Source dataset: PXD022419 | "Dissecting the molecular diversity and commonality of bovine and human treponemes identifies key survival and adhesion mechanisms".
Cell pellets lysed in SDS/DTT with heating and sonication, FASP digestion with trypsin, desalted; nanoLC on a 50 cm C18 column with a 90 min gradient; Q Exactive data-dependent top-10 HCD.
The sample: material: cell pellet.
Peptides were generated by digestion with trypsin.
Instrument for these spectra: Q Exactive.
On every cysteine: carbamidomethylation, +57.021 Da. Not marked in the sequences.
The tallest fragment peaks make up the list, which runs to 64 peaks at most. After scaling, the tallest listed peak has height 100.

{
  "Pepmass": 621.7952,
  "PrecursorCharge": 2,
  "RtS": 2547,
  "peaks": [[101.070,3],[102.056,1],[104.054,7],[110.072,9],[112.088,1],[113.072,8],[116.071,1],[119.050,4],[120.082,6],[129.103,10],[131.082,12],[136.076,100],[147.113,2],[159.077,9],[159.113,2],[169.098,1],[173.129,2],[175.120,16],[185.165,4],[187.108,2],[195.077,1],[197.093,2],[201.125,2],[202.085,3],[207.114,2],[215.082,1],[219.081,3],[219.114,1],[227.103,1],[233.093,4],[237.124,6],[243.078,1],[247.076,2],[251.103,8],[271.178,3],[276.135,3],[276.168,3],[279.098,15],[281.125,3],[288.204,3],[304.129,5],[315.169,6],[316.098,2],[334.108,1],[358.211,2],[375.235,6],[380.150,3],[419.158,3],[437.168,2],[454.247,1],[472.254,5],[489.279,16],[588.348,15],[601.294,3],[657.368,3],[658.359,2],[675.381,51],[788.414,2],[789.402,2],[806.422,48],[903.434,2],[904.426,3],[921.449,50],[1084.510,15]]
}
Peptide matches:
1. GTYDMSVNSLR (high)
Mods: none | Calculated mass: 1241.5710 Da | Precursor mass error: +3.9 ppm | Bonds covered: 9 of 10 | Order not shown by the fragments: G1-T2
Interpreted peaks: 104.054 (imm M), 112.088 (imm R-NH3), 131.082 (a2), 136.076 (imm Y), 159.077 (b2), 159.113 (internal SV-CO), 169.098 (internal SV-H2O), 173.129 (internal SL-CO), 175.120 (y1), 187.108 (internal SV), 201.125 (internal SL), 202.085 (internal NS), 219.081 (internal MS), 247.076 (internal DM), 251.103 (internal YD-CO), 271.178 (y2-NH3), 279.098 (internal YD), 288.204 (y2), 304.129 (b3-H2O), 315.169 (internal NSL), 316.098 (internal DMS-H2O), 334.108 (internal DMS), 358.211 (y3-NH3), 375.235 (y3), 419.158 (b4-H2O), 437.168 (b4), 472.254 (y4-NH3), 489.279 (y4), 588.348 (y5), 657.368 (y6-H2O), 658.359 (y6-NH3), 675.381 (y6), 788.414 (y7-H2O), 789.402 (y7-NH3), 806.422 (y7), 903.434 (y8-H2O), 904.426 (y8-NH3), 921.449 (y8), 1084.510 (y9)